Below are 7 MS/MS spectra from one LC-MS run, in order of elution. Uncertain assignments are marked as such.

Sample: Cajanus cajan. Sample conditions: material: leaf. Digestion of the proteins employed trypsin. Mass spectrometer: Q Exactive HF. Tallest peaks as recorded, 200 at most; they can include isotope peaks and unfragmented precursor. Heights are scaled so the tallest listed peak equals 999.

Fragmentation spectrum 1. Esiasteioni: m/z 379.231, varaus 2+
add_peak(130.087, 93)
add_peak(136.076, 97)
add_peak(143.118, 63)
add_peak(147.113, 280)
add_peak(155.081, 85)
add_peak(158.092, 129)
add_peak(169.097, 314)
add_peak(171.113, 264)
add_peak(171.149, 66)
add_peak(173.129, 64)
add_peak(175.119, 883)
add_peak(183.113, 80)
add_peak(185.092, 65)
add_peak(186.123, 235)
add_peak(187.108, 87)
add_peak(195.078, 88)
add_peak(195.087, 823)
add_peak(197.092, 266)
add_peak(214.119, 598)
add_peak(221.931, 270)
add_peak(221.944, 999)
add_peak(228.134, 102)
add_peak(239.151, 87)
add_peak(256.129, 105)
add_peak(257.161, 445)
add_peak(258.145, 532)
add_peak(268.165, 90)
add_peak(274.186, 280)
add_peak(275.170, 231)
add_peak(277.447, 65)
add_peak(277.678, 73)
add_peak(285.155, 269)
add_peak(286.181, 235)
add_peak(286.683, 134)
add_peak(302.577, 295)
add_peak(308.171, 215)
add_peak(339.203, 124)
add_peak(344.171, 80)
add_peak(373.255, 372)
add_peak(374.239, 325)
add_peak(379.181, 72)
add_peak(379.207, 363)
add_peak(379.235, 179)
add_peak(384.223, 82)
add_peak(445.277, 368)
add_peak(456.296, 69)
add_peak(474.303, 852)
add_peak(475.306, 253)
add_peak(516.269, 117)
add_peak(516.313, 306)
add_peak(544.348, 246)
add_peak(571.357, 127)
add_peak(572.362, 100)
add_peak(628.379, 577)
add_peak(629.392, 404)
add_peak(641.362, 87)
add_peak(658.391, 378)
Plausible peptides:
  VNVAVQK (confidence 0.98)
Order not shown by the fragments: none
Fragment matches: y1+ +K 147.113, y2+ +Q 275.170, y3+ +V 374.239, y4+ +A 445.277, y5+ +V 544.348, y6+ +N 658.391, b2+ +VN 214.119, b4+ +VA 384.223, y1-NH3+ 130.087, y2-H2O+ 257.161, y2-NH3+ 258.145, y6-NH3+ 641.362, b2-NH3+ 197.092, a2+ 186.123, parent++ 379.235, internal NVA 285.155
Likely co-fragmented peptide: GAGPTVVR (2+, m/z 378.72): y1+ 175.119, y2+ 274.186, y3+ 373.255, y4+ 474.303, y5+ 571.357, y6+ 628.379

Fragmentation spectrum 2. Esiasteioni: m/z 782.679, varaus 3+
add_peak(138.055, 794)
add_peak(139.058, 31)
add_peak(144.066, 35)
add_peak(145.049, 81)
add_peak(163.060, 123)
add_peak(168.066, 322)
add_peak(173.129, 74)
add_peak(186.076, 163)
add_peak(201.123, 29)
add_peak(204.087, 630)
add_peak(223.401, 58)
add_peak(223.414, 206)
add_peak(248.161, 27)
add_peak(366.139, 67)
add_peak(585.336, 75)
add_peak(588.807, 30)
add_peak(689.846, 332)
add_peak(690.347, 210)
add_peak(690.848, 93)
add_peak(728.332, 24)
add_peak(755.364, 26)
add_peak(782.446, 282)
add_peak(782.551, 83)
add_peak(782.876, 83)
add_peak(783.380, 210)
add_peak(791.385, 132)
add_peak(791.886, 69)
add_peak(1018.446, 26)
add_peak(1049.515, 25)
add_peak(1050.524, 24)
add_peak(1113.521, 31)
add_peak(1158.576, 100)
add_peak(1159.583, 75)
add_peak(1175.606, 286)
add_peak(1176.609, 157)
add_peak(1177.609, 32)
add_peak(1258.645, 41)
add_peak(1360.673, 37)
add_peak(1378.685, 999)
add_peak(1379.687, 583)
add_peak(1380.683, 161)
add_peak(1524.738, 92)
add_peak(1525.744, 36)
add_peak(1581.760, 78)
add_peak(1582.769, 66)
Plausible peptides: unidentified

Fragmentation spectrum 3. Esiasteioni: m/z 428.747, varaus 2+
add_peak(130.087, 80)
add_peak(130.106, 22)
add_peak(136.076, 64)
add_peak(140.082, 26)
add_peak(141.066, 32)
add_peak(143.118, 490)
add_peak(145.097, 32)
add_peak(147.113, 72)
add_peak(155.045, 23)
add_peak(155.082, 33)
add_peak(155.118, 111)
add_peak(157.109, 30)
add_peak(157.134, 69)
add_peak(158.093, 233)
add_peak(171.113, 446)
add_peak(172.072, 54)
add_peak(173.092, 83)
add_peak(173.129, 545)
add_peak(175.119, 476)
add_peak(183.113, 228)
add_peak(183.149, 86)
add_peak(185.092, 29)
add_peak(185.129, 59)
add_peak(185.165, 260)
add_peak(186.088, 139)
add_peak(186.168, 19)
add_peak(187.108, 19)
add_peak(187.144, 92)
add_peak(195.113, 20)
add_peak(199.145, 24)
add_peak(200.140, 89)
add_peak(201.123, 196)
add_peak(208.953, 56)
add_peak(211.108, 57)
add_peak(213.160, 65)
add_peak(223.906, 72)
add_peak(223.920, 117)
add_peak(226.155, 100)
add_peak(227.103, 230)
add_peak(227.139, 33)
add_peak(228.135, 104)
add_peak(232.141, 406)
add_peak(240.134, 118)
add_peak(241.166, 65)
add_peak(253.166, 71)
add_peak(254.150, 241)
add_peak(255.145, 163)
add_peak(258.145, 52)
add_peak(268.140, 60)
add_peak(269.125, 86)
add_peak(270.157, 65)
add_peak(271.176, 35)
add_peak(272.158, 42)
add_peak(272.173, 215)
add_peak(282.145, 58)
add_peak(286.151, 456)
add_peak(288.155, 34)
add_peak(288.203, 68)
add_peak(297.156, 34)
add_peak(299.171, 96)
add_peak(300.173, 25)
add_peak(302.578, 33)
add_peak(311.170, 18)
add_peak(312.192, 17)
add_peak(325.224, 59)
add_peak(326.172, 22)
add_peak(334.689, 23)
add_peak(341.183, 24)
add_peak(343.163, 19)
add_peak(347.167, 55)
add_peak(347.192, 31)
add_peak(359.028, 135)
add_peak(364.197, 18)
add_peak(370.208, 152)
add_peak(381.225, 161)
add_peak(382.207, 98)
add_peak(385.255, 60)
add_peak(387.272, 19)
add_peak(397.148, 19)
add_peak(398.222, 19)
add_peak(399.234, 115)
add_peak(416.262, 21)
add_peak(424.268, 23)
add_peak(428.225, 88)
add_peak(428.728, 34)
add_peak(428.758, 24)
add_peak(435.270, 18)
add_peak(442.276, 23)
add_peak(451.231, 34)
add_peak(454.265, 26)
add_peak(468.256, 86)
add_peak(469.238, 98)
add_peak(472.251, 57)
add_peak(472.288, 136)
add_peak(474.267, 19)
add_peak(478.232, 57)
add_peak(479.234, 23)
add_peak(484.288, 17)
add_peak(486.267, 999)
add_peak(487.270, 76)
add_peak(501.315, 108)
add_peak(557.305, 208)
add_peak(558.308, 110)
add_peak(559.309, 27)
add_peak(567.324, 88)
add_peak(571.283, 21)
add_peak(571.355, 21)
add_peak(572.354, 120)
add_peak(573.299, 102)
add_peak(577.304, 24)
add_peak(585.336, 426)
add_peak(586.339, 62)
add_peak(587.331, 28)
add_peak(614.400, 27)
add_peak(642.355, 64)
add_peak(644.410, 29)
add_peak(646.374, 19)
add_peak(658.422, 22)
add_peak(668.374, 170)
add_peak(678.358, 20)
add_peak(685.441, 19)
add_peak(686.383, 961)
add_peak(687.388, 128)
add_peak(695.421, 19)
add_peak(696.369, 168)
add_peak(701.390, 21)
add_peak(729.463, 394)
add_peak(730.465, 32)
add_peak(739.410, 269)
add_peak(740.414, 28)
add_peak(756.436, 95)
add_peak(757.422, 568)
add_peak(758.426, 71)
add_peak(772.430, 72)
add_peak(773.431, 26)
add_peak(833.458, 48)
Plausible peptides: no confident match

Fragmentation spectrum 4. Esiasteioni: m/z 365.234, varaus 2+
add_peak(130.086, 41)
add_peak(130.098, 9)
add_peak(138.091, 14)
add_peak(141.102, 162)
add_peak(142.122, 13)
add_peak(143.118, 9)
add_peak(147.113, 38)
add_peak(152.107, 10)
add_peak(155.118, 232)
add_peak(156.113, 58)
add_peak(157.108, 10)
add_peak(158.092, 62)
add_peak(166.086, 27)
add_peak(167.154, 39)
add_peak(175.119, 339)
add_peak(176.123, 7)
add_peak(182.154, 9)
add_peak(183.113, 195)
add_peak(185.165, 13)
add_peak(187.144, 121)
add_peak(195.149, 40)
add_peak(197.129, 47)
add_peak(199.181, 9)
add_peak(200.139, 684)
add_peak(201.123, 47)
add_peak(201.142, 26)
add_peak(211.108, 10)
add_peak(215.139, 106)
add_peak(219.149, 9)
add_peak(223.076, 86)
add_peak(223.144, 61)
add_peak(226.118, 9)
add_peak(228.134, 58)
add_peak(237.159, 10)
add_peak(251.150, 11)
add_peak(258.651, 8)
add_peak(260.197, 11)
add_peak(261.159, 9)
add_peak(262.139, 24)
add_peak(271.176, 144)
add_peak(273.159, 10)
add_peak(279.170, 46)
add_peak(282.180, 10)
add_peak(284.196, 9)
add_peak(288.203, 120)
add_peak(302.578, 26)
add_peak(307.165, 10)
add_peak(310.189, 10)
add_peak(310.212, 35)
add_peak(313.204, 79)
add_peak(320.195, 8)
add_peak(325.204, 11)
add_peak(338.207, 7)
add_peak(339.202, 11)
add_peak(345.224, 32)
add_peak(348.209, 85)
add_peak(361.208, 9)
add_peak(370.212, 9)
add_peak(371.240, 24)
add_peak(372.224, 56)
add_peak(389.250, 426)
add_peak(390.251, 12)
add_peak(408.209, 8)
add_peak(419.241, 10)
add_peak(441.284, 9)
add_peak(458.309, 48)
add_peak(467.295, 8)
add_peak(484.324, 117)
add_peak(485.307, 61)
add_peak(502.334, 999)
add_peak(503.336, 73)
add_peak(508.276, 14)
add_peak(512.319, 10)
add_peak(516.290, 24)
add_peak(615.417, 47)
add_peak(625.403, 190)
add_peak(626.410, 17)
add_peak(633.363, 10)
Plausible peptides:
  VAGITLR (confidence 0.55)
  other (confidence 0.45)
Fragment matches: y1+ +R 175.119, y2+ +L 288.203, y3+ +T 389.250, y4+ +I 502.334, b3+ +VAG 228.134, y1-H2O+ 157.108, y1-NH3+ 158.092, y2-NH3+ 271.176, y3-H2O+ 371.240, y3-NH3+ 372.224, y4-H2O+ 484.324, y4-NH3+ 485.307, a2+ 143.118, a3+ 200.139, internal IT-CO 187.144, internal IT-H2O 197.129, internal IT 215.139, y1+ 13C 176.123, a3+ 13C 201.142, y3+ 13C 390.251, y4+ 13C 503.336

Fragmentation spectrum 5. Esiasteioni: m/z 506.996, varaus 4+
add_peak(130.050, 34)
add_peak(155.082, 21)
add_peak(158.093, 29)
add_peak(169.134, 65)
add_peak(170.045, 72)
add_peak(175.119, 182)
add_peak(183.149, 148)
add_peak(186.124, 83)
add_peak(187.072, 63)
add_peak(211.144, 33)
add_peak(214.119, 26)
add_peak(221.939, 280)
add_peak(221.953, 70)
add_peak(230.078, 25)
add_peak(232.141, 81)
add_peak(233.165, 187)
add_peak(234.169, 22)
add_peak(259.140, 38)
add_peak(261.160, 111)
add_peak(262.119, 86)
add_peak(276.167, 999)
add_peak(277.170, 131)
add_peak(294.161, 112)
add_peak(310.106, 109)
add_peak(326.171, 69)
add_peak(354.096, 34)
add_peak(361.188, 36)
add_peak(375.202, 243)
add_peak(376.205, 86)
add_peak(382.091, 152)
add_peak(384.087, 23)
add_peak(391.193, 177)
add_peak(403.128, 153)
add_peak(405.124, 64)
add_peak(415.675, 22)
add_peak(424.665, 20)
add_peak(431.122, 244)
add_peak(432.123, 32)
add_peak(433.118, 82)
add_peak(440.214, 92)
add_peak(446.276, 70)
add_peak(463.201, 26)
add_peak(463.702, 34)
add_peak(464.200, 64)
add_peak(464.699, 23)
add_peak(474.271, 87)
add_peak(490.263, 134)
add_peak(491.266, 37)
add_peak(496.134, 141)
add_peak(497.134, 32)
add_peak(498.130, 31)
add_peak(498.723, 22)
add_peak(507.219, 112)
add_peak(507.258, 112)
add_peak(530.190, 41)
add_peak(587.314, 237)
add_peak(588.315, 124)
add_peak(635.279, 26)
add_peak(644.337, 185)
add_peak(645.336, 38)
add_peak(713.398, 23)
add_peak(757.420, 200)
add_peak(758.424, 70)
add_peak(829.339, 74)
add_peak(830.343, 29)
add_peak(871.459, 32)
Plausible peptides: not identified

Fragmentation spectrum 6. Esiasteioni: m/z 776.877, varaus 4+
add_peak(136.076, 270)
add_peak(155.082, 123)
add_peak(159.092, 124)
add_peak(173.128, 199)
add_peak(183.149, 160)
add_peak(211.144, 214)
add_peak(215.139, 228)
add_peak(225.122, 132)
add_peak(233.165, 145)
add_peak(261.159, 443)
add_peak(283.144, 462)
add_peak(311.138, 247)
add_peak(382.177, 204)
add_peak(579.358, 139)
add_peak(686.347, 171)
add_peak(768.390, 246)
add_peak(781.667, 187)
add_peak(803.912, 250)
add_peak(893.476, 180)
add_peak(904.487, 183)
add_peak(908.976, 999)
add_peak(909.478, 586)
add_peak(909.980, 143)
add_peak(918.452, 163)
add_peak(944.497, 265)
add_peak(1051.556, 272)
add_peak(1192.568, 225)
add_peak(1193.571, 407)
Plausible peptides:
  YFAFDNDGSSLAPLTTLVHHGYHDLWK (confidence 0.90)
Order not shown by the fragments: Y1-F2, F4-L11, P13-L14, T15-V18, G21-K27
Fragment matches: y7+ 918.452, y9+ +HH 1192.568, y13++ 803.912, y15++ +PL 908.976, y16++ +A 944.497, b2+ +YF 311.138, b3+ +A 382.177, a2+ 283.144, internal PL-CO 183.149, internal PL 211.144, internal LT 215.139, imm. Y 136.076, imm. W 159.092, y15++ 13C 909.478, y15++ 13C2 909.980

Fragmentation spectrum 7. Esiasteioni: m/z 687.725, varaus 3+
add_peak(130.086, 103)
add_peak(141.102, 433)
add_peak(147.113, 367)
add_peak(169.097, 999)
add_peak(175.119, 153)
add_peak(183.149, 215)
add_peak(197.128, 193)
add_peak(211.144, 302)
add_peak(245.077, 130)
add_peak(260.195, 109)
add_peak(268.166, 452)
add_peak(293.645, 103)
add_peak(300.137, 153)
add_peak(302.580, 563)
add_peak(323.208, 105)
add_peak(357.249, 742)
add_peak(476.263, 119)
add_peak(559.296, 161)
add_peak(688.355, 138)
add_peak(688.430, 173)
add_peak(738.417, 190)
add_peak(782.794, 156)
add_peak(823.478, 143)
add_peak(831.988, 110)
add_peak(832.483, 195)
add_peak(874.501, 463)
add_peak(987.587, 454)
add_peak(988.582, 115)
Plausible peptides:
  VPAMPIGAHTVLGFLAEPLK (confidence 0.90)
Order not shown by the fragments: V1-P2, P5-V11, G13-E17
Fragment matches: y1+ +K 147.113, y2+ +L 260.195, y3+ +P 357.249, y8+ 874.501, y9+ +L 987.587, y16++ 831.988, b2+ +VP 197.128, b3+ +A 268.166, y1-NH3+ 130.086, internal PA-CO 141.102, internal PA 169.097, internal PI-CO 183.149, internal PI 211.144, internal PAM 300.137, internal PIGAH 476.263, y16++ 13C 832.483, y9+ 13C 988.582